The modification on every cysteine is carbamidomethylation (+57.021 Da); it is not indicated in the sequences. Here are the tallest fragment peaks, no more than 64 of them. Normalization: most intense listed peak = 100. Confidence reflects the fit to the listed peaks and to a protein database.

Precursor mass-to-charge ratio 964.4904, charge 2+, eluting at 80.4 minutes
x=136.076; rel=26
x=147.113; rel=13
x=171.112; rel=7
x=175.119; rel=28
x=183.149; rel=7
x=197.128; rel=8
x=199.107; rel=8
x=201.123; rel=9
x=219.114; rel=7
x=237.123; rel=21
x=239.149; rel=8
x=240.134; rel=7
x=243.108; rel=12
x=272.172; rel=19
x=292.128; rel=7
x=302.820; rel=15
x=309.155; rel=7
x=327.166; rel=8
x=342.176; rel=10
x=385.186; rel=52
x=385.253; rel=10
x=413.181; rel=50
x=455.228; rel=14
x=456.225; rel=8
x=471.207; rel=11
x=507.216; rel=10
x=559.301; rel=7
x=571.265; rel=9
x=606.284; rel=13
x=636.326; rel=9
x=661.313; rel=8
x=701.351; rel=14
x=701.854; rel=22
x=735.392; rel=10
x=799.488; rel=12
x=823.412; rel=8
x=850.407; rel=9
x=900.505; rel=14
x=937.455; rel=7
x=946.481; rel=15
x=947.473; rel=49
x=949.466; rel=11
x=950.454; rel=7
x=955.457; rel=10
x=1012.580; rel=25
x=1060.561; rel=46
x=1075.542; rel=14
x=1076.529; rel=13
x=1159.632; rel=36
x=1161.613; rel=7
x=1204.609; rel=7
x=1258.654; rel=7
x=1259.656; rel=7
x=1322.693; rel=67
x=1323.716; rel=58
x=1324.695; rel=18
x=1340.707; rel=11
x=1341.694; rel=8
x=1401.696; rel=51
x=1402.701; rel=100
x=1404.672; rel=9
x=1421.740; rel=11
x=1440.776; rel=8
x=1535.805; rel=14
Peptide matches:
1. TYQNVYVCTGPLFLPR, 99%
Modifications: only the fixed ones
Calculated monoisotopic mass: 1926.9662 Da
Precursor mass error: +0.0 ppm
Bonds covered: 9 of 15
Source protein: Endonuclease G, mitochondrial (Endog, O08600)
Residues the ladder does not order: T1-Q3, C8-T9, G10-F13
Identified fragments:
x=136.076; rel=26; id=Y immonium
x=147.113; rel=13; id=unknown
x=171.112; rel=7; id=unknown
x=175.119; rel=28; id=y1
x=183.149; rel=7; id=unknown
x=197.128; rel=8; id=unknown
x=199.107; rel=8; id=unknown
x=201.123; rel=9; id=unknown
x=219.114; rel=7; id=unknown
x=237.123; rel=21; id=a2
x=239.149; rel=8; id=unknown
x=240.134; rel=7; id=unknown
x=243.108; rel=12; id=unknown
x=272.172; rel=19; id=y2
x=292.128; rel=7; id=unknown
x=302.820; rel=15; id=unknown
x=309.155; rel=7; id=unknown
x=327.166; rel=8; id=unknown
x=342.176; rel=10; id=QNV internal
x=385.186; rel=52; id=unknown
x=385.253; rel=10; id=y3
x=413.181; rel=50; id=unknown
x=455.228; rel=14; id=unknown
x=456.225; rel=8; id=unknown
x=471.207; rel=11; id=unknown
x=507.216; rel=10; id=b4
x=559.301; rel=7; id=unknown
x=571.265; rel=9; id=unknown
x=606.284; rel=13; id=b5
x=636.326; rel=9; id=unknown
x=661.313; rel=8; id=unknown
x=701.351; rel=14; id=unknown
x=701.854; rel=22; id=unknown
x=735.392; rel=10; id=unknown
x=799.488; rel=12; id=y7
x=823.412; rel=8; id=unknown
x=850.407; rel=9; id=b7-H2O
x=900.505; rel=14; id=unknown
x=937.455; rel=7; id=unknown
x=946.481; rel=15; id=unknown
x=947.473; rel=49; id=unknown
x=949.466; rel=11; id=unknown
x=950.454; rel=7; id=unknown
x=955.457; rel=10; id=unknown
x=1012.580; rel=25; id=unknown
x=1060.561; rel=46; id=y9
x=1075.542; rel=14; id=unknown
x=1076.529; rel=13; id=unknown
x=1159.632; rel=36; id=y10
x=1161.613; rel=7; id=unknown
x=1204.609; rel=7; id=unknown
x=1258.654; rel=7; id=unknown
x=1259.656; rel=7; id=unknown
x=1322.693; rel=67; id=y11
x=1323.716; rel=58; id=unknown
x=1324.695; rel=18; id=unknown
x=1340.707; rel=11; id=unknown
x=1341.694; rel=8; id=unknown
x=1401.696; rel=51; id=unknown
x=1402.701; rel=100; id=unknown
x=1404.672; rel=9; id=unknown
x=1421.740; rel=11; id=y12
x=1440.776; rel=8; id=unknown
x=1535.805; rel=14; id=y13

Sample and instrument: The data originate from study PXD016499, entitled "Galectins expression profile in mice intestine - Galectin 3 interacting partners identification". The sample is from Mus musculus. Conditions of this sample: strain: C57BL/6; material: jejunum enterocytes. Protease for the digest: trypsin. Peptide fragmentation: HCD.